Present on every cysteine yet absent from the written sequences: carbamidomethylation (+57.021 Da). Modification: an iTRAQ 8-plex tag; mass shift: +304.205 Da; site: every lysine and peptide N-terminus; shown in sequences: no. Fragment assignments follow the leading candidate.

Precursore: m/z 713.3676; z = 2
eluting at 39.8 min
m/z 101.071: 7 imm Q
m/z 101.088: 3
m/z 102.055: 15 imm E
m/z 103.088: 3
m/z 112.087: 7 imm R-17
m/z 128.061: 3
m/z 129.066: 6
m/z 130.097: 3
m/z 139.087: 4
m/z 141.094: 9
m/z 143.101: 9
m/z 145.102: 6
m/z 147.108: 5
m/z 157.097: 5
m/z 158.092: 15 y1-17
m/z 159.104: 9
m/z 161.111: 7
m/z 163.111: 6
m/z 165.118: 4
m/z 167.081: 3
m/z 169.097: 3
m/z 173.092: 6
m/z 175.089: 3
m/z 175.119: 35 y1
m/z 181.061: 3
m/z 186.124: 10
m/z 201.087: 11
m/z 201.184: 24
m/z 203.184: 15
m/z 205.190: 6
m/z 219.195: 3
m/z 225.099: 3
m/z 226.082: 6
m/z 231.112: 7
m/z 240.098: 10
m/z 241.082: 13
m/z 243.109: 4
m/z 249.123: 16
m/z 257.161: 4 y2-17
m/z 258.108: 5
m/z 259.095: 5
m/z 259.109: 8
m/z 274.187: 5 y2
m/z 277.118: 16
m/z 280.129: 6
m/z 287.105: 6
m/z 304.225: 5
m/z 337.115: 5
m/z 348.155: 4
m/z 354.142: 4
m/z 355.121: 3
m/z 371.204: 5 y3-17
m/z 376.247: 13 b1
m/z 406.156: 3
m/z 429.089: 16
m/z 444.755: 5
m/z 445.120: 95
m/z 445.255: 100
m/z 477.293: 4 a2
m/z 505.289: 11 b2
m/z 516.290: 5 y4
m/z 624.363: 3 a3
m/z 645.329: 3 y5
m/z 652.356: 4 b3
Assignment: AEFEEQNVR (0.99)
Formula: C54[13C]7H96N17[15N]O21
Monoisotopic mass: 1424.7203 Da
Precursor mass error: +0.3 ppm
Share of listed intensity explained: 21%
Bond coverage: 7 of 8
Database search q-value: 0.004
Source protein: CGG triplet repeat binding protein 1 (Cggbp1, D4ADB4)
Protein positions: 72-80
Order taken from the database: Q6-N7

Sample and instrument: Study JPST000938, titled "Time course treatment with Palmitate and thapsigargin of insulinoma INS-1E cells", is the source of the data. Sample: Rattus rattus. Sample conditions: material: INS-1E insulinoma cells; strain: INS-1E. The proteins were cleaved with trypsin. Data were collected with HCD fragmentation on LTQ Orbitrap Velos.